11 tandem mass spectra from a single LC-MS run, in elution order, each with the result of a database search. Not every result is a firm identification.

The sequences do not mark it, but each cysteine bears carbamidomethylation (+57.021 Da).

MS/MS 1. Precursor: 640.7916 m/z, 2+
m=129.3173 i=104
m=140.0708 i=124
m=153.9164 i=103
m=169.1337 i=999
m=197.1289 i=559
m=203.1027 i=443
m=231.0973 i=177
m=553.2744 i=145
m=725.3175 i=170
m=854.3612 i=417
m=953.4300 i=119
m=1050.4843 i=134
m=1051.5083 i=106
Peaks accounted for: 553.27 y4; 725.32 y6; 854.36 y7; 953.43 y8; 1050.48 y9; 231.10 b2; 203.10 a2; 169.13 PV-CO internal; 197.13 PV internal
Match: TEPVEGDSYQR [99%]
Precursor error: +0.5 ppm

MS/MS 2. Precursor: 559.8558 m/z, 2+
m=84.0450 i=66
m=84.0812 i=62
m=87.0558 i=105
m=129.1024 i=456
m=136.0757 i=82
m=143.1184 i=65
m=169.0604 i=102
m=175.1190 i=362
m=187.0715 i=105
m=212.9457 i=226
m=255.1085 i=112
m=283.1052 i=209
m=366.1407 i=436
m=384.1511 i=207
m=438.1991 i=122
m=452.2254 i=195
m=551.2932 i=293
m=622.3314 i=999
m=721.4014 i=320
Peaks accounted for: none
Match: no reliable match

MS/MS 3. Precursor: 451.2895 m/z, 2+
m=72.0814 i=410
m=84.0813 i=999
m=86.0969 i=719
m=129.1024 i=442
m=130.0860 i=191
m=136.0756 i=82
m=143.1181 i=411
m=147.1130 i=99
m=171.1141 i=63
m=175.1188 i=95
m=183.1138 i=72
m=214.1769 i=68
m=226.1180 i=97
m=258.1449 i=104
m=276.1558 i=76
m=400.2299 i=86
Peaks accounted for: 147.11 y1; 276.16 y2; 129.10 y1-H2O; 130.09 y1-NH3; 258.14 y2-H2O; 183.11 b2-NH3; 84.08 K-NH3 immonium; 86.10 L/I immonium
Match: KAISLIEK [70%] / none of these [30%]

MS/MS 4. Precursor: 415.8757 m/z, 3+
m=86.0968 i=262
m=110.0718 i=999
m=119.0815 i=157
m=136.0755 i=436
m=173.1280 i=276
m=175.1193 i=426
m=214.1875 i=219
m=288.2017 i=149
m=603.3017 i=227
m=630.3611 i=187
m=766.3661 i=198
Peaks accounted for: 175.12 y1; 603.30 y5; 766.37 y6; 86.10 L/I immonium; 110.07 H immonium; 136.08 Y immonium
Match: TQLHYGGQWR [90%]
Precursor error: +0.2 ppm

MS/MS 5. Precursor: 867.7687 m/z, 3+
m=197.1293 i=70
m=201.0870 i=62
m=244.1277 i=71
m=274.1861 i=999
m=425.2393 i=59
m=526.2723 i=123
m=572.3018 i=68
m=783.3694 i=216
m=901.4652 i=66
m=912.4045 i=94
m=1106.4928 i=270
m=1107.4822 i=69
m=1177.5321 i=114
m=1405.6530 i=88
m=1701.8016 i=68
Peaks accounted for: 274.19 y2; 526.27 y4; 783.37 y7; 912.40 y8; 1106.49 y10; 1177.53 y11; 1405.65 y13; 572.30 b6; 901.47 b9; 197.13 PV internal; 201.09 AE internal; 244.13 TAA internal; 425.24 PVVE internal
Match: KTAAAEVETPVVEVAGHEGAEHDVR [90%]
Precursor error: +0.5 ppm

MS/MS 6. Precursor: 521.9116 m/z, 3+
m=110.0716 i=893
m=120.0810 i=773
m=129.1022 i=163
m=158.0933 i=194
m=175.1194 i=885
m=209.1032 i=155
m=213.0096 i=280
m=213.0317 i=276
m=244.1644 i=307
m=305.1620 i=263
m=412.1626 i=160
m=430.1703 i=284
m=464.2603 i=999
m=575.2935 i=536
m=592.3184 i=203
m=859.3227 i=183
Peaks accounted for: 175.12 y1; 464.26 y4; 592.32 y5; 430.17 b3; 859.32 b8; 158.09 y1-NH3; 305.16 y2-NH3; 575.29 y5-NH3; 412.16 b3-H2O; 209.10 HA internal; 110.07 H immonium; 120.08 F immonium
Match: EYHAADGDLQAAFR [90%]
Precursor error: +1.0 ppm

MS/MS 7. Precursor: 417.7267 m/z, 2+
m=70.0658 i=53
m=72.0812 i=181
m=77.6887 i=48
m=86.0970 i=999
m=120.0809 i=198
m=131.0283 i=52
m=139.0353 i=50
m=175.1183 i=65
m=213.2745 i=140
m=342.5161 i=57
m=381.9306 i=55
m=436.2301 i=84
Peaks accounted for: none
Match: no reliable match

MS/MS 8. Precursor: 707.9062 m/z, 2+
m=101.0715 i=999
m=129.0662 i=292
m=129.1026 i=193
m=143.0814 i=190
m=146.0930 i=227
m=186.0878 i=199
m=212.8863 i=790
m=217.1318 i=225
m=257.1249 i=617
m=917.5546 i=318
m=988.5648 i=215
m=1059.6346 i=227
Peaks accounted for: 917.55 y9; 988.56 y10; 1059.63 y11; 129.07 b2; 257.12 b3; 129.10 y1-H2O; 101.07 a2; 143.08 AA internal; 186.09 GQ internal
Match: AGQVAAPFAGVVTVK [90%]
Precursor error: -0.1 ppm

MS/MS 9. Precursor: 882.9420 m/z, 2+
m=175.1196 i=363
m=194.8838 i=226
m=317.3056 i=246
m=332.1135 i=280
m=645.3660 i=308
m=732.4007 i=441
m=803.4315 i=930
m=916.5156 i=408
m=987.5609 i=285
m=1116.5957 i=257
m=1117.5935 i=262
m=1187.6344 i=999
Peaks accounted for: 175.12 y1; 645.37 y7; 732.40 y8; 803.43 y9; 916.52 y10; 987.56 y11; 1116.60 y12; 1187.63 y13; 1117.59 y12+i
Match: FSDEVAEALASGAVTAAR [90%]
Precursor error: +0.3 ppm

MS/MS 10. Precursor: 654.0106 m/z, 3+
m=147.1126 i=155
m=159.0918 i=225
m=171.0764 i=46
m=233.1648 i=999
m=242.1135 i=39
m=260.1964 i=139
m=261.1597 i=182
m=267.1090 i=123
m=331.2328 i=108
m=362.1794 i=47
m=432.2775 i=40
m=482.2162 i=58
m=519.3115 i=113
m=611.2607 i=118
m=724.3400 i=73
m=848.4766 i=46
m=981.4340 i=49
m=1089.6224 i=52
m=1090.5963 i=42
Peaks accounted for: 147.11 y1; 260.20 y2; 331.23 y3; 432.28 y4; 519.31 y5; 848.48 y8; 1089.62 y10; 261.16 b2; 233.16 a2; 267.11 HE internal; 482.22 ASWH internal; 159.09 W immonium
Match: FIASWHELQETVSTALK [99%]
Precursor error: -0.1 ppm

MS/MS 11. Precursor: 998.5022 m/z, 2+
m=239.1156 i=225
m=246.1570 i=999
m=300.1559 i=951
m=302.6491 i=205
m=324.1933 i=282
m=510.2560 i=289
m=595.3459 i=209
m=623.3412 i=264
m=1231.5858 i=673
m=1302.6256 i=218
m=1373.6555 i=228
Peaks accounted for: 246.16 y2; 1231.59 y12; 1302.63 y13; 1373.66 y14; 324.19 b3; 510.26 b5; 623.34 b6; 595.35 a6; 300.16 LEG internal
Match: (pyro)-QVLEGIAAGEGSAQEVIDAR [90%]
Precursor error: -0.5 ppm

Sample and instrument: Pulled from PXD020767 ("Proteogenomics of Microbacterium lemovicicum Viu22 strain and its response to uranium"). This one is from Microbacterium sp. LEw-1055. Sample conditions: strain: Viu22. Digestion was done with trypsin. Instrument of acquisition: Q Exactive HF.